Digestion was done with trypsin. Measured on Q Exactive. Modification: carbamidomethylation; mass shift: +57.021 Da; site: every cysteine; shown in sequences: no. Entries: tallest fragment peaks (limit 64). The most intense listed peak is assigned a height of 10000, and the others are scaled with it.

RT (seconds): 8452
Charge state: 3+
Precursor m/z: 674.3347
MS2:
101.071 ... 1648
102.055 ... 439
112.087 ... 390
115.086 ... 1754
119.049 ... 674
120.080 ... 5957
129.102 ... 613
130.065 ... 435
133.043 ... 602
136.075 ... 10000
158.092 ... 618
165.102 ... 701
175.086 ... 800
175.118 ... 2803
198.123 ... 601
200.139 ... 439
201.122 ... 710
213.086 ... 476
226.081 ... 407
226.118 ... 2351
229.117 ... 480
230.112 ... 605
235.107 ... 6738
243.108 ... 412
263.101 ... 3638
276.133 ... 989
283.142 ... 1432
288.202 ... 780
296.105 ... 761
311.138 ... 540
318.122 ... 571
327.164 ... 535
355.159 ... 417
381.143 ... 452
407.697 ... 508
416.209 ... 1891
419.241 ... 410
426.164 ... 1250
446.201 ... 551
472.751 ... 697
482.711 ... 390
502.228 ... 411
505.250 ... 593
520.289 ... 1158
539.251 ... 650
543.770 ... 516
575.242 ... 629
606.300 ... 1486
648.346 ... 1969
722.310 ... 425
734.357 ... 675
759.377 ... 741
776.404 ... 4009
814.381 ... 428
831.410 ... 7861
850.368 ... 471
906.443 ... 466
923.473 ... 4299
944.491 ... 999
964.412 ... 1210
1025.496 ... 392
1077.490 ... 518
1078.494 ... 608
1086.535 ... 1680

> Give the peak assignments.
y1 +R 175.118; y4 +GLC 505.250; y5 +T 606.300; y6 +Q 734.357; y7 +P 831.410; y7++ 416.209; y8 +L 944.491; y8++ 472.751; b4 446.201; b5 +E 575.242; b6 +F 722.310; b7 +Q 850.368; b8 +N 964.412; b9 +I 1077.490; y1-NH3 158.092; y2-NH3 318.122; y7-NH3 814.381; y7-NH3++ 407.697; y9-H2O++ 520.289; int(PQ-CO) 198.123; int(PQ) 226.118; int(QT) 230.112; int(QN) 243.108; int(FQ) 276.133; int(PQT) 327.164; int(PQE) 355.159; int(PQEF) 502.228; imm. Q 101.071; imm. E 102.055; imm. R-NH3 112.087; imm. F 120.080; imm. C(cam) 133.043; imm. Y 136.075; b9 isotope 1078.494

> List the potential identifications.
YGPQEFQNILPQTGLCR
P(correct): 99%
Looks chimeric with: DFYFQQTMLR/2 at m/z 674.82, with b2 263.101; y2 288.202; y3 419.241; b3 426.164; y5 648.346; y6 776.404; y7 923.473; y8 1086.535